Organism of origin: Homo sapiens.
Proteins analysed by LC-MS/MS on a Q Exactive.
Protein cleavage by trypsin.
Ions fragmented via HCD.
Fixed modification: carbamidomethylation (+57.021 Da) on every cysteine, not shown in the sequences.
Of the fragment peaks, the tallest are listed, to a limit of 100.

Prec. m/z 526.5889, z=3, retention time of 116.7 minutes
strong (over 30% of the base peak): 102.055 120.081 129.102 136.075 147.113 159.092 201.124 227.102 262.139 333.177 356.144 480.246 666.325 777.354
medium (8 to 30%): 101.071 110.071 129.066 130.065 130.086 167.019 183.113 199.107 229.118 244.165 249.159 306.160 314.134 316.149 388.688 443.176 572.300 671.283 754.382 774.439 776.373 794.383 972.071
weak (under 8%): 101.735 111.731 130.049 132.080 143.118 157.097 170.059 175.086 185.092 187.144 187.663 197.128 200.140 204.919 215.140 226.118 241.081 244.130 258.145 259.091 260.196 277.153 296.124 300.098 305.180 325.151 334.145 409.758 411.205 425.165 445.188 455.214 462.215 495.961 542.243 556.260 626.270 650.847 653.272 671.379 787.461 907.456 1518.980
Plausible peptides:
  VESPEEIQWFADK | 99%
Calculated monoisotopic mass: 1576.7409 Da | Precursor mass error: +2.5 ppm | Bond coverage: 10 of 12 | Organism: Homo sapiens | Order not shown by the fragments: V1-E2, P4-E5
Annotated peaks: 147.113 y1, 262.139 y2, 333.177 y3, 480.246 y4, 666.325 y5, 794.383 y6, 907.456 y7, 229.118 b2, 316.149 b3, 542.243 b5, 671.283 b6, 129.102 y1-H2O, 130.086 y1-NH3, 244.130 y2-H2O, 325.151 y5-NH3²⁺, 776.373 y6-H2O, 777.354 y6-NH3, 388.688 y6-H2O²⁺, 653.272 b6-H2O, 201.124 a2, 157.097 internal SP-CO, 185.092 internal SP, 199.107 internal PE-CO, 227.102 internal PE, 241.081 internal EE-H2O, 259.091 internal EE, 296.124 internal ESP-H2O, 314.134 internal ESP, 356.144 internal PEE, 443.176 internal ESPE, 462.215 internal QWF, 101.071 immonium Q, 102.055 immonium E, 120.081 immonium F, 159.092 immonium W